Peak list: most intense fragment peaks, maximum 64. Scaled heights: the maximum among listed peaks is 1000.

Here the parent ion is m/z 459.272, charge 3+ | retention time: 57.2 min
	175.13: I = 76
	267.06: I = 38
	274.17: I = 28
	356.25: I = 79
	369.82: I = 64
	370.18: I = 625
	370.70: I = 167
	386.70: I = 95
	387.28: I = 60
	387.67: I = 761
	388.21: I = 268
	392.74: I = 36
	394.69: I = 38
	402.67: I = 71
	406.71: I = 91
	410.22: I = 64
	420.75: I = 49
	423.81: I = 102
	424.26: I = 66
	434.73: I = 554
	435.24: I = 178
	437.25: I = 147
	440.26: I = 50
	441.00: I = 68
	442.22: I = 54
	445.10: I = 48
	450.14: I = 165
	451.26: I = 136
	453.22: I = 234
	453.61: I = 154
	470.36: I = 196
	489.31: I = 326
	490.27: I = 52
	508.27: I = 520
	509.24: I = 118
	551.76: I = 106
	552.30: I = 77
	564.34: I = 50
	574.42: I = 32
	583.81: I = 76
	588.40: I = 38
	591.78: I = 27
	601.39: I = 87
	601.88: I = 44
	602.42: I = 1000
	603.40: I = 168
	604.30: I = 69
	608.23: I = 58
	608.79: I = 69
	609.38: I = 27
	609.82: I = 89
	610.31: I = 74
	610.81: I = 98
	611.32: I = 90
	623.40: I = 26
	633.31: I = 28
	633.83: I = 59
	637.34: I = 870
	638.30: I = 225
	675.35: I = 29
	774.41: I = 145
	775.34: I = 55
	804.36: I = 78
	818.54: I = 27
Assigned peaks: 175.13 [y1], 274.17 [y2], 437.25 [y3], 508.27 [y4], 637.34 [y5], 774.41 [y6], 387.67 [y6++], 489.31 [b2], 602.42 [b3], 370.18 [b4++], 434.73 [b5++], 470.36 [b6++], 551.76 [b7++], 601.39 [b8++], 574.42 [a3], 453.61 [prec-H2O+++], 490.27 [b2 isotope], 509.24 [y4 isotope], 603.40 [b3 isotope], 638.30 [y5 isotope], 775.34 [y6 isotope]
Suggested sequence: [+304.2071]-LAIHEAYVR, firm, 99%
Modifications: a TMTpro tag on the N-terminus
Chemical formula: C57[13C]7H103N15[15N]2O16
Intensity explained: 65%
Backbone bonds with an ion: 7 of 8
Protein: Ribbon-helix-helix protein CopG domain-containing protein (KY5_5352, A0A291QEY9)
Position in protein: 35-43
Species: Streptomyces formicae
Residues whose order the peaks leave open: L1-A2

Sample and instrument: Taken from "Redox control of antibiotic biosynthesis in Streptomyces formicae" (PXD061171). Species sampled: Streptomyces formicae. Experimental condition: material: whole-cell biomass; medium: SFM agar; time: 5 days growth. The digesting enzyme was trypsin. Which instrument and fragmentation? Orbitrap Eclipse and CID. Fragment tolerance: 0.5 m/z.